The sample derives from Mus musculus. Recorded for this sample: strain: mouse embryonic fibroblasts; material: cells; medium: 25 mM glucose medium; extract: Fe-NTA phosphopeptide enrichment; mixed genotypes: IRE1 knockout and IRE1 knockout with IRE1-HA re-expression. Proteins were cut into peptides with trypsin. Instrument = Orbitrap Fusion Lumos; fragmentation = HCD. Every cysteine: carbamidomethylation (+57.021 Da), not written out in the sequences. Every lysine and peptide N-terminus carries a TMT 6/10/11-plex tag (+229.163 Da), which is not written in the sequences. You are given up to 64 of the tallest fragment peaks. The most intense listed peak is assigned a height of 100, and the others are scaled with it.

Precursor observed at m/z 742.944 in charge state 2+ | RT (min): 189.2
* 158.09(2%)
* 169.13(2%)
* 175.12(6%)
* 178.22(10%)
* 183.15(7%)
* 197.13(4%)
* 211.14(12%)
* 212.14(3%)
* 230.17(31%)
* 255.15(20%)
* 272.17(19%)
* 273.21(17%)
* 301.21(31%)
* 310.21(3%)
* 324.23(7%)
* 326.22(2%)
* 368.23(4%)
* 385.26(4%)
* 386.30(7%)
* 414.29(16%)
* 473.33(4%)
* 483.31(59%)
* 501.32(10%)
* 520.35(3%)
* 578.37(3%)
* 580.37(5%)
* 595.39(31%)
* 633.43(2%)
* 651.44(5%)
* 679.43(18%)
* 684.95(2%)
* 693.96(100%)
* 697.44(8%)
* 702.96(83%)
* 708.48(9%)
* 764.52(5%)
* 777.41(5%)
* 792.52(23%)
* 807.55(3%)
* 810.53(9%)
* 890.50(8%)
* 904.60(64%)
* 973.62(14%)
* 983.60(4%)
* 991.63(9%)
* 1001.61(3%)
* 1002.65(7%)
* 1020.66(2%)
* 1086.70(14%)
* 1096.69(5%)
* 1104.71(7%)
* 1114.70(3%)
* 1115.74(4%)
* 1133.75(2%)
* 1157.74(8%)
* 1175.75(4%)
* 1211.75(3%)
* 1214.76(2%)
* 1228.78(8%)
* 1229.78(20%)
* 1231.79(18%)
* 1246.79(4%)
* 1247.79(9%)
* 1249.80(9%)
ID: ALS[Phospho]PVIPIIPR
Chance of being right: 0.99
Modified residues: phosphorylation on S3
Molecular formula: C64[13C]4H119N15[15N]O18P
Theoretical neutral mass: 1483.8730 Da
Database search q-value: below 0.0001
Source protein: Histone-lysine N-methyltransferase 2D (Kmt2d, Q6PDK2)
Precursor neutral mass: 1483.873 Da
Order not shown by the fragments: P7-I8
Assigned peaks: y1-NH3+ = 158.09, internal PV-CO = 169.13, y1+ = 175.12, internal IP-CO = 183.15, internal PV = 197.13, internal IP = 211.14, intact tag = 230.17, y2-NH3+ = 255.15, y2+ = 272.17, a1+ = 273.21, b1+ = 301.21, internal PVI = 310.21, internal IPI = 324.23, y3-NH3+ = 368.23, y3+ = 385.26, a2+ = 386.30, b2+ = 414.29, b3-H3PO4+ = 483.31, internal PVIPI = 520.35, y5-NH3+ = 578.37, b4-H3PO4+ = 580.37, y5+ = 595.39, internal PVIPII = 633.43, b5-H3PO4+ = 679.43, prec-H3PO4++ = 693.96, y6+ = 708.48, b5+ = 777.41, b6-H3PO4+ = 792.52, y7+ = 807.55, b6+ = 890.50, y8+ = 904.60, y9-H3PO4+ = 973.62, b8-H3PO4+ = 1002.65, y10-H3PO4+ = 1086.70, b9-H3PO4+ = 1115.74